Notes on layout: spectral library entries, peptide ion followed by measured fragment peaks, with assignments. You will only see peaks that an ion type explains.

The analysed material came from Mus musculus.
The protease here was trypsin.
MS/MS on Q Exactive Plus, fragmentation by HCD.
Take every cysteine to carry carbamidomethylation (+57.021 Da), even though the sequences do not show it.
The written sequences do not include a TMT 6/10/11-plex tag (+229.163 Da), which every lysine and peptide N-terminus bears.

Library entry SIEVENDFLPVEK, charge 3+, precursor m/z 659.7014
102.055 5 imm E
120.081 100 imm F
169.133 23 internal PV-CO
197.128 8 internal PV
230.077 6 internal ND
230.170 21 cleaved tag
317.201 6 b1
351.222 14 y4 2+
376.275 31 y1
430.285 7 b2
487.306 4 y2-H2O
505.317 32 y2
559.327 25 b3
604.385 14 y3
701.437 45 y4
787.436 13 b5
1016.506 33 b7
1163.577 7 b8
Reliability: confident, 99%